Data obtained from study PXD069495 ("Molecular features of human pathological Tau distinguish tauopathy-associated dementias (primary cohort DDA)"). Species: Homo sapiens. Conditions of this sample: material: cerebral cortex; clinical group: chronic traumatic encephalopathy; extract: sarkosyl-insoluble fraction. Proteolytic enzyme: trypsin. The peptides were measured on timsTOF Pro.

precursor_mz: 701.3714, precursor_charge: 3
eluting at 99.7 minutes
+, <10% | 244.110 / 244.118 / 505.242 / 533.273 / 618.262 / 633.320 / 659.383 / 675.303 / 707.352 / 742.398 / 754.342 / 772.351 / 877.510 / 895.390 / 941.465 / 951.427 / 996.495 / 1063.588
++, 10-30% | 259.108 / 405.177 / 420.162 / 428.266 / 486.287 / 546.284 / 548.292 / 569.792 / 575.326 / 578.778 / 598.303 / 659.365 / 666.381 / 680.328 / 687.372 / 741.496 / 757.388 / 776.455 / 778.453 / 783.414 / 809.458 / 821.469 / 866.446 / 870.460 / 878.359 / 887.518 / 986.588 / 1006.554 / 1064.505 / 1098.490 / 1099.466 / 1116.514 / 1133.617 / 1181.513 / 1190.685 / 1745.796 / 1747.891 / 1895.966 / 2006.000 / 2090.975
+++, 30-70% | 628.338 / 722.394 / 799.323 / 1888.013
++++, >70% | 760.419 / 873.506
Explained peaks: 760.419 is y7 | 873.506 is y8 | 799.323 is b7 | 546.284 is y5 | 1190.685 is y11 | 986.588 is y9 | 1098.490 is b10-H2O | 1116.514 is b10 | 1099.466 is b10-NH3 | 659.365 is y6 | 895.390 is b8-NH3 | 742.398 is y7-H2O | 951.427 is b9-H2O | 618.262 is b6-H2O
Potential peptides: {"SQAYADYIGFILTLNEGVK": "90%"}
Modified residues: none
Chemical formula: C97H148N22O30
Monoisotopic mass: 2101.0732 Da
Precursor error: +9.1 ppm
Explained intensity: 33%
Taxon: Homo sapiens
Precursor neutral mass: 2101.092 Da
Residues the ladder does not order: S1-Y7, G9-F10, N15-K19